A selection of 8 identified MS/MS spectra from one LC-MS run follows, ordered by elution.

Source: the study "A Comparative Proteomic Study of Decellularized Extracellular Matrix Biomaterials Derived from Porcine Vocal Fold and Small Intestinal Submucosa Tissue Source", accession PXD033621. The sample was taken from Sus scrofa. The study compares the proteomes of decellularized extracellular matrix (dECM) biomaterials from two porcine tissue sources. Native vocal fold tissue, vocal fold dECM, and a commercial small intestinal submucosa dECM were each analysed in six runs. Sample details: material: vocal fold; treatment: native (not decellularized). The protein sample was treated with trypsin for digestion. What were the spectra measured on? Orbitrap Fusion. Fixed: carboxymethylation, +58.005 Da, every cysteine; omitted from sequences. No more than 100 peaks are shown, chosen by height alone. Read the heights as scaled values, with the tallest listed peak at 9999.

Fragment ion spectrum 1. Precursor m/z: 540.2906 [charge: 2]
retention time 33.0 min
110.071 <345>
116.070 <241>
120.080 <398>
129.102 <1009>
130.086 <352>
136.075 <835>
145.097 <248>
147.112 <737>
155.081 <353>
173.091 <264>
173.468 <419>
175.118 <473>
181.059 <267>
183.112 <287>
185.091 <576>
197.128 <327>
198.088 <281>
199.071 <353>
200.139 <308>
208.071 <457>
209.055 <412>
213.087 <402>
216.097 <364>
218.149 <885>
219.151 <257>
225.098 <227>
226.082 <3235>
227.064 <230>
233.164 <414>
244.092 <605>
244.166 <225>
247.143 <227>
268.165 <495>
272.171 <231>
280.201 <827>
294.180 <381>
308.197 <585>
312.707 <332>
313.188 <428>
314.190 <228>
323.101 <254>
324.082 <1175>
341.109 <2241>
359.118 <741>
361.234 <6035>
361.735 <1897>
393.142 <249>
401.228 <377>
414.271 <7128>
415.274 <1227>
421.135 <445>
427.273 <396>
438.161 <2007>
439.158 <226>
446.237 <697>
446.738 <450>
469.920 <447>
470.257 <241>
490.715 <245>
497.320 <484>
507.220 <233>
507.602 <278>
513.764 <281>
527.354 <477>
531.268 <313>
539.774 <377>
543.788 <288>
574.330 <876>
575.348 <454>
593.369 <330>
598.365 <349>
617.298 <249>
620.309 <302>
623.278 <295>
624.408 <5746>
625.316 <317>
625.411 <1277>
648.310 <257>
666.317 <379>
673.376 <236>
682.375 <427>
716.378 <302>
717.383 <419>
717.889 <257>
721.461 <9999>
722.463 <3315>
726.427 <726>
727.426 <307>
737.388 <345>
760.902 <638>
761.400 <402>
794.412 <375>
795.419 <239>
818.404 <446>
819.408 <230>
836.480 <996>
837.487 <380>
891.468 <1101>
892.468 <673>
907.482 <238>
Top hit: ENDPPIPVAK [0.99]
Modifications: none | Matched intensity: 66% | Bond coverage: 7 of 9 | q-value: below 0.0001
Annotation: 721.461 = y7 | 414.271 = y4 | 361.234 = y7++ | 624.408 = y6 | 722.463 = y7 isotope | 226.082 = b2-H2O | 341.109 = b3-H2O | 438.161 = b4-H2O | 361.735 = y7++ isotope | 625.411 = y6 isotope | 415.274 = y4 isotope | 129.102 = y1-H2O | 836.480 = y8 | 218.149 = y2 | 359.118 = b3 | 147.112 = y1 | 244.092 = b2 | 308.197 = internal PPI | 185.091 = internal DP-CO | 268.165 = internal PVA | 527.354 = y5 | 213.087 = internal DP | 837.487 = y8 isotope | 216.097 = a2 | 130.086 = y1-NH3 | 312.707 = y6++ | 197.128 = internal PV | 200.139 = y2-H2O | 219.151 = y2 isotope | 227.064 = b2-NH3

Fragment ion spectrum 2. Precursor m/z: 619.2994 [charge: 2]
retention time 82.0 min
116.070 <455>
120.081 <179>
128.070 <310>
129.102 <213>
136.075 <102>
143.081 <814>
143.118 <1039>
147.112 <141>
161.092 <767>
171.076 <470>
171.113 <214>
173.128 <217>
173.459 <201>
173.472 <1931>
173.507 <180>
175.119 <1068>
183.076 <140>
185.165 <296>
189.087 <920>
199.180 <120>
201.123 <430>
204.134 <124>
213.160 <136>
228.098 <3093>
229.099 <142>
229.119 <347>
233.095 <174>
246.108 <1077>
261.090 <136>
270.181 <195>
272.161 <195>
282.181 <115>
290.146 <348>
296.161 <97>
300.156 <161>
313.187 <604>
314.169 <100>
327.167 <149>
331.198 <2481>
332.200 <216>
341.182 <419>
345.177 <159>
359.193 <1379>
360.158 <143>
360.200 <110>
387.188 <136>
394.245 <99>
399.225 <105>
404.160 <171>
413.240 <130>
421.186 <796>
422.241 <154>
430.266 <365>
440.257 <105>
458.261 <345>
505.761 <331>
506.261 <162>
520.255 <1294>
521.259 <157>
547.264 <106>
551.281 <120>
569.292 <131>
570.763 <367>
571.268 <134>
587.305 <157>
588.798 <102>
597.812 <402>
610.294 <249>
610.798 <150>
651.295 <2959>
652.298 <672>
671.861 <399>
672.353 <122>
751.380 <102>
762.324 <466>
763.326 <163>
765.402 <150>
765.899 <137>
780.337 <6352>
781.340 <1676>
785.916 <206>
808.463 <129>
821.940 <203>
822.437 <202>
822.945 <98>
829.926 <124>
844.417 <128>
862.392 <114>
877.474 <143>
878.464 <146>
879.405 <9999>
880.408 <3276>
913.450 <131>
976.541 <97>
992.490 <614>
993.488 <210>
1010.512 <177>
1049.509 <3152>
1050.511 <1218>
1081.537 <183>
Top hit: STGIVEMVMDR [0.99]
Modifications: none | Matched intensity: 81% | Bond coverage: 9 of 10 | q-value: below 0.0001
Annotation: 879.405 = y7 | 780.337 = y6 | 880.408 = y7 isotope | 1049.509 = y9 | 228.098 = b3-H2O | 651.295 = y5 | 331.198 = a4 | 781.340 = y6 isotope | 359.193 = b4 | 520.255 = y4 | 1050.511 = y9 isotope | 246.108 = b3 | 175.119 = y1 | 143.118 = internal GI-CO | 189.087 = b2 | 421.186 = y3 | 161.092 = a2 | 652.298 = y5 isotope | 992.490 = y8 | 171.076 = b2-H2O | 762.324 = y6-H2O | 201.123 = internal VE-CO | 341.182 = b4-H2O | 430.266 = a5 | 290.146 = y2 | 229.119 = internal VE | 458.261 = b5 | 185.165 = internal IV-CO | 610.294 = parent-H2O++ | 332.200 = a4 isotope | 171.113 = internal GI | 993.488 = y8 isotope | 272.161 = internal TGI | 270.181 = internal GIV | 233.095 = internal EM-CO | 404.160 = y3-NH3 | 763.326 = y6-H2O isotope | 587.305 = b6 | 521.259 = y4 isotope | 610.798 = parent-H2O++ isotope | 360.158 = internal VEM | 229.099 = b3-H2O isotope | 261.090 = internal EM | 213.160 = internal IV | 569.292 = b6-H2O | 399.225 = internal GIVE

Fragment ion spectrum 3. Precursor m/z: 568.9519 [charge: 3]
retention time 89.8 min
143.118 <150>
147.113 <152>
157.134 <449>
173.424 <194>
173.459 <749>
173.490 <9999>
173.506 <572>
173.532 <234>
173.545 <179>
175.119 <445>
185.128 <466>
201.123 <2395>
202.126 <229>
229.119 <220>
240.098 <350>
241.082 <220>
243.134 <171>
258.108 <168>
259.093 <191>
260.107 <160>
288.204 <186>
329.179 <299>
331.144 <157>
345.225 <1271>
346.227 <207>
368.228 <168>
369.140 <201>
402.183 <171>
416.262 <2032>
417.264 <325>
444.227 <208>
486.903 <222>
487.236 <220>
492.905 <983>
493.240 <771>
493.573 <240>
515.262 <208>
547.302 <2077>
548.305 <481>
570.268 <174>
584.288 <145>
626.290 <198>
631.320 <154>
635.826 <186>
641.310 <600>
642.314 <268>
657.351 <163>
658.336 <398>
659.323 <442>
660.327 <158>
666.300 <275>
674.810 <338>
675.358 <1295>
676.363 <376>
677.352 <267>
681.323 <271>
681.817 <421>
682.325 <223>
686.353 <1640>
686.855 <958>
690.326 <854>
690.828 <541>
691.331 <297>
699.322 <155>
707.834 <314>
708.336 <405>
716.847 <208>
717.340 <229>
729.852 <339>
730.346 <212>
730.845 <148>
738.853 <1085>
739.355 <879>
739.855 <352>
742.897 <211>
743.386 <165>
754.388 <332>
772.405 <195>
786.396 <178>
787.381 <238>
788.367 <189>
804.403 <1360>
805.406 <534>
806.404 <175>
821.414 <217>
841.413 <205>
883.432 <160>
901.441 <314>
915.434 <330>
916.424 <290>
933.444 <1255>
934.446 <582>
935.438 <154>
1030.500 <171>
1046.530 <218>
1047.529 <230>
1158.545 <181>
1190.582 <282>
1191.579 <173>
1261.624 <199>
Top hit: LAAGMAGSLEEQMAGLR [0.99]
Modifications: none | Matched intensity: 39% | Bond coverage: 12 of 16 | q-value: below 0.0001
Annotation: 547.302 = y5 | 416.262 = y4 | 804.403 = y7 | 675.358 = y6 | 345.225 = y3 | 933.444 = y8 | 641.310 = b8-H2O | 934.446 = y8 isotope | 805.406 = y7 isotope | 548.305 = y5 isotope | 185.128 = b2 | 157.134 = a2 | 175.119 = y1 | 659.323 = b8 | 658.336 = y6-NH3 | 676.363 = y6 isotope | 754.388 = b9-H2O | 915.434 = y8-H2O | 417.264 = y4 isotope | 901.441 = b10 | 329.179 = internal AGSL | 916.424 = y8-NH3 | 1190.582 = y11 | 642.314 = b8-H2O isotope | 787.381 = y7-NH3 | 1047.529 = y9 isotope | 1046.530 = y9 | 515.262 = b6 | 444.227 = b5 | 346.227 = y3 isotope | 1261.624 = y12 | 772.405 = b9 | 288.204 = y2 | 1158.545 = b12 | 786.396 = y7-H2O | 806.404 = y7 2nd isotope | 1191.579 = y11 isotope | 883.432 = b10-H2O | 260.107 = internal AGM | 660.327 = b8 isotope | 331.144 = internal QMA | 631.320 = y12++

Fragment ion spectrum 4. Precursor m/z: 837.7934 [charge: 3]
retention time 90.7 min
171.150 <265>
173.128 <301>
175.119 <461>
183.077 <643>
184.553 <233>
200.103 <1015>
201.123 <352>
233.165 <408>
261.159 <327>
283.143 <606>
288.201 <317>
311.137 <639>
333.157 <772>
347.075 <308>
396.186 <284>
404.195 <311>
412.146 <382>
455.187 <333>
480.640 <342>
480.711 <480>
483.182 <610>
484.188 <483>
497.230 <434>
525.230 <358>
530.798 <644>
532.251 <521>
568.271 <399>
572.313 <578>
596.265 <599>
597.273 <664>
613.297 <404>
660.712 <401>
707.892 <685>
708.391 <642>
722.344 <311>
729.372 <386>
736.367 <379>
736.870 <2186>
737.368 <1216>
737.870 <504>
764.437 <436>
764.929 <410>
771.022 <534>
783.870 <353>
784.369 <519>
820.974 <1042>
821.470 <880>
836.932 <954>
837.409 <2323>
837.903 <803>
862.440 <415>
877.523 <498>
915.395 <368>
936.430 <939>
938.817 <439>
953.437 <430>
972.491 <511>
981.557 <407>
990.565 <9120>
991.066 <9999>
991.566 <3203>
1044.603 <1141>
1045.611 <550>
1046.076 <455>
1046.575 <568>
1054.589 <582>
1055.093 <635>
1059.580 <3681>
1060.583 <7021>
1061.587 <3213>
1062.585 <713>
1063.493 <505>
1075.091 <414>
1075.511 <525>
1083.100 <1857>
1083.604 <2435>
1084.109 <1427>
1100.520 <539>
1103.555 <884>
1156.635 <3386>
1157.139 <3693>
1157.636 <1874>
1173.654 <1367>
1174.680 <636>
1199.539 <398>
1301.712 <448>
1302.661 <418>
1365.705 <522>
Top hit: AQFGQPEILLGTIPGTGGTQRLTR [0.90]
Modifications: none | Matched intensity: 50% | Bond coverage: 10 of 23 | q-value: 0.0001
Annotation: 991.066 = y19++ isotope | 990.565 = y19++ | 1157.139 = y22++ isotope | 1156.635 = y22++ | 991.566 = y19++ 2nd isotope | 1083.604 = y21++ isotope | 1157.636 = y22++ 2nd isotope | 1083.100 = y21++ | 1084.109 = y21++ 2nd isotope | 820.974 = y16++ | 200.103 = b2 | 821.470 = y16++ isotope | 333.157 = internal QFG | 707.892 = y14++ | 183.077 = b2-NH3 | 708.391 = y14++ isotope | 1055.093 = y20++ isotope | 1054.589 = y20++ | 572.313 = y11++ | 1046.575 = y20-NH3++ isotope | 532.251 = b5 | 877.523 = y17++ | 175.119 = y1 | 1046.076 = y20-NH3++ | 764.437 = y15++ | 981.557 = y19-H2O++ | 404.195 = b4

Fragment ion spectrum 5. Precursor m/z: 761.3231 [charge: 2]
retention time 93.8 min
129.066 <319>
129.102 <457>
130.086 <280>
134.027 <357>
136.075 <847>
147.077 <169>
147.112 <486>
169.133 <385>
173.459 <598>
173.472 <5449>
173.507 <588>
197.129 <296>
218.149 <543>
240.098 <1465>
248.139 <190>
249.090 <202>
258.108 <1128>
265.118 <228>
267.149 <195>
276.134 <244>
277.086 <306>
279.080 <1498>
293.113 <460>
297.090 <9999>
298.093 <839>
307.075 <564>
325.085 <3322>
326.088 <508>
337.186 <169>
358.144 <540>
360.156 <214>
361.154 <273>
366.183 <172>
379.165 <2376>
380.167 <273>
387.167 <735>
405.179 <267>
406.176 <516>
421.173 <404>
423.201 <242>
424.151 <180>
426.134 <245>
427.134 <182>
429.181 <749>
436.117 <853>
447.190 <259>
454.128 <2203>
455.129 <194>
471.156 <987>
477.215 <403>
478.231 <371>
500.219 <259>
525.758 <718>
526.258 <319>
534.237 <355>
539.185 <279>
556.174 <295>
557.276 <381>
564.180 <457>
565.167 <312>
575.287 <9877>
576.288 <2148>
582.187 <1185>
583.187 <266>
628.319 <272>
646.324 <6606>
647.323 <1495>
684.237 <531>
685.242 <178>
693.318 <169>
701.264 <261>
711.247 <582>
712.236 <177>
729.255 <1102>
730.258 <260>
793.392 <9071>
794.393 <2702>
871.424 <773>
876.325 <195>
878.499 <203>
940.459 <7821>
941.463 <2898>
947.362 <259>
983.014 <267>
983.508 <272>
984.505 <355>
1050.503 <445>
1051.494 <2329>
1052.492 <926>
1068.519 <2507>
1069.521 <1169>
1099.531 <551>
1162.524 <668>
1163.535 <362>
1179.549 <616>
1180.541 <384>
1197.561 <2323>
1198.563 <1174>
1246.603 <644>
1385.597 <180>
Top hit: CYEQFFAPVCAK [0.99]
Modifications: only the fixed ones | Matched intensity: 81% | Bond coverage: 10 of 11 | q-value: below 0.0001
Annotation: 297.090 = a2 | 575.287 = y5 | 793.392 = y7 | 940.459 = y8 | 646.324 = y6 | 325.085 = b2 | 941.463 = y8 isotope | 794.393 = y7 isotope | 1068.519 = y9 | 379.165 = y3 | 1051.494 = y9-NH3 | 1197.561 = y10 | 454.128 = b3 | 576.288 = y5 isotope | 647.323 = y6 isotope | 240.098 = internal EQ-H2O | 582.187 = b4 | 1198.563 = y10 isotope | 1069.521 = y9 isotope | 258.108 = internal EQ | 729.255 = b5 | 1052.492 = y9-NH3 isotope | 436.117 = b3-H2O | 136.075 = Imm-Y | 298.093 = a2 isotope | 429.181 = internal APVC | 387.167 = internal EQF-H2O | 1179.549 = y10-H2O | 711.247 = b5-H2O | 307.075 = b2-H2O | 218.149 = y2 | 358.144 = internal PVC | 326.088 = b2 isotope | 147.112 = y1 | 293.113 = internal YE | 564.180 = b4-H2O | 129.102 = y1-H2O | 421.173 = internal YEQ | 169.133 = internal PV-CO | 478.231 = y4 | 134.027 = a1 | 197.129 = internal PV | 130.086 = y1-NH3 | 361.154 = y3-H2O | 380.167 = y3 isotope | 405.179 = internal EQF | 583.187 = b4 isotope | 701.264 = a5 | 730.258 = b5 isotope | 947.362 = b7 | 426.134 = a3 | 276.134 = internal QF | 423.201 = internal QFF | 265.118 = internal YE-CO | 876.325 = b6 | 455.129 = b3 isotope | 248.139 = internal QF-CO | 712.236 = b5-NH3 | 366.183 = internal FFA

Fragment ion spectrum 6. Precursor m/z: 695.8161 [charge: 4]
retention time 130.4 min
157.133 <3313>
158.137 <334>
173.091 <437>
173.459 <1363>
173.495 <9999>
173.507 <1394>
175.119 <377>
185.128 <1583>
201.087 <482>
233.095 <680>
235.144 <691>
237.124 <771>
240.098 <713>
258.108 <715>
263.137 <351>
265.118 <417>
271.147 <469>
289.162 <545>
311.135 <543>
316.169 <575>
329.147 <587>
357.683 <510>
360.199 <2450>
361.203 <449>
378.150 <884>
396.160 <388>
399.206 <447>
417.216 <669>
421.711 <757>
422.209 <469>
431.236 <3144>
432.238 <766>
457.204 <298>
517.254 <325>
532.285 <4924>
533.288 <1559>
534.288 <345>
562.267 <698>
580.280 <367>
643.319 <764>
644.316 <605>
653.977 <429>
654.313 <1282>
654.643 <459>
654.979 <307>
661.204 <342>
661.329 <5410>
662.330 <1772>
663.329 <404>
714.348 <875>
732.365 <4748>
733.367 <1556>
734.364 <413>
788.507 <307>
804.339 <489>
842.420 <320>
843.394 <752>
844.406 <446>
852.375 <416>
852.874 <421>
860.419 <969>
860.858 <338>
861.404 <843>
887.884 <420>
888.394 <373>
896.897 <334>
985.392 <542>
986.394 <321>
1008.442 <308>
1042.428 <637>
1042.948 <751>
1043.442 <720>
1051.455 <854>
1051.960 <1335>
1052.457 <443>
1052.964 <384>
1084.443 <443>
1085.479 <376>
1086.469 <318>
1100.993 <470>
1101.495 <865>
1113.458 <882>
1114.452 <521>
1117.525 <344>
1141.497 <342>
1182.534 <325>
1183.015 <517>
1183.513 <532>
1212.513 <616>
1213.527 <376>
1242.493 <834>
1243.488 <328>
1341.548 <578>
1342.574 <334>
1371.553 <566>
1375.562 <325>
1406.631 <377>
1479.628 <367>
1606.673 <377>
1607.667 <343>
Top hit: AIMTYVSCFYHAFAGAEQAETAANR [0.99]
Modifications: only the fixed ones | Matched intensity: 63% | Bond coverage: 14 of 24 | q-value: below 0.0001
Annotation: 661.329 = y6 | 532.285 = y5 | 732.365 = y7 | 157.133 = a2 | 431.236 = y4 | 360.199 = y3 | 662.330 = y6 isotope | 185.128 = b2 | 533.288 = y5 isotope | 733.367 = y7 isotope | 1051.960 = b19-NH3++ | 860.419 = y8 | 378.150 = internal MTY-H2O | 714.348 = y7-H2O | 1101.495 = y20++ isotope | 1051.455 = y19++ | 237.124 = internal TY-CO | 432.238 = y4 isotope | 643.319 = y6-H2O | 421.711 = y8-H2O++ | 843.394 = y8-NH3 | 1042.948 = y19-NH3++ | 1043.442 = y19-NH3++ isotope | 258.108 = internal EQ | 240.098 = internal EQ-H2O | 562.267 = b5-H2O | 235.144 = internal YV-CO | 233.095 = internal MT | 417.216 = b4 | 329.147 = internal AEQ | 316.169 = b3 | 289.162 = y2 | 311.135 = internal AEQ-H2O | 357.683 = y7-H2O++ | 201.087 = internal AE | 1100.993 = y20++ | 422.209 = y8-H2O++ isotope | 361.203 = y3 isotope | 399.206 = b4-H2O | 1052.457 = b19-NH3++ isotope | 173.091 = internal TA | 265.118 = internal TY | 663.329 = y6 2nd isotope | 396.160 = internal MTY | 1052.964 = b19-NH3++ 2nd isotope | 175.119 = y1 | 580.280 = b5 | 263.137 = internal YV | 534.288 = y5 2nd isotope | 1117.525 = y11 | 158.137 = a2 isotope | 1182.534 = y21++ | 842.420 = y8-H2O

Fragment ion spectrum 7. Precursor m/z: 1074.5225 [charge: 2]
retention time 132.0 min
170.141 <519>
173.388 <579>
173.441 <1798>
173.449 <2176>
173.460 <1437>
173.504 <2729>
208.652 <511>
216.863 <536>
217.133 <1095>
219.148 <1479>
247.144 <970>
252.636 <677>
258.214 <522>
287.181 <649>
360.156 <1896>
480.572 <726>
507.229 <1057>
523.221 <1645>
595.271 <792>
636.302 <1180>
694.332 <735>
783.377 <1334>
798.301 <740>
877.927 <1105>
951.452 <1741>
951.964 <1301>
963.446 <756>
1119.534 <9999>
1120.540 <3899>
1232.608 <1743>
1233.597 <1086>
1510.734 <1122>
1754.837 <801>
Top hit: FVFPFDYLPAEQVCTVSK [0.90]
Modifications: only the fixed ones | Matched intensity: 59% | Bond coverage: 8 of 17 | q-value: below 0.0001
Annotation: 1119.534 = y10 | 1120.540 = y10 isotope | 360.156 = internal PFD | 1232.608 = y11 | 951.452 = y8 | 523.221 = internal PFDY | 219.148 = a2 | 636.302 = internal PFDYL | 1510.734 = y13 | 877.927 = y15++ | 247.144 = b2 | 1754.837 = y15 | 595.271 = y5 | 694.332 = y6

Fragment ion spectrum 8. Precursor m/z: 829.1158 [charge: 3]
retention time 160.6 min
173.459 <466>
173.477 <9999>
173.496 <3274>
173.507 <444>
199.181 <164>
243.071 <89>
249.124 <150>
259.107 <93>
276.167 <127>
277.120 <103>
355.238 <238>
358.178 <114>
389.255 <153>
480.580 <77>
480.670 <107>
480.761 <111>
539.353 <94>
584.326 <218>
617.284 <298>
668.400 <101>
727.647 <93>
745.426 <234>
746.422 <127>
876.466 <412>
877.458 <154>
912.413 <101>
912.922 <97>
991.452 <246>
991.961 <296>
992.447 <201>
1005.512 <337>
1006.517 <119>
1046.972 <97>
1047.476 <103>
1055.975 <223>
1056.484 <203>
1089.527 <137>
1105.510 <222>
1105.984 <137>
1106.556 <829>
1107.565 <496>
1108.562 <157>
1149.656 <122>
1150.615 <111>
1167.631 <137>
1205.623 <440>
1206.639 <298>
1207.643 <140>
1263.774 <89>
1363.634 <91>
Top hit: LIQLAEGNLNTLVTEMNELLTR [0.90]
Modifications: none | Matched intensity: 19% | Bond coverage: 11 of 21 | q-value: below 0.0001
Annotation: 1106.556 = y9 | 1107.565 = y9 isotope | 1205.623 = y10 | 876.466 = y7 | 1005.512 = y8 | 355.238 = b3 | 745.426 = y6 | 199.181 = a2 | 1108.562 = y9 2nd isotope | 389.255 = y3 | 1167.631 = b11 | 1089.527 = y9-NH3 | 276.167 = y2 | 1006.517 = y8 isotope | 1150.615 = b11-NH3 | 668.400 = b6 | 539.353 = b5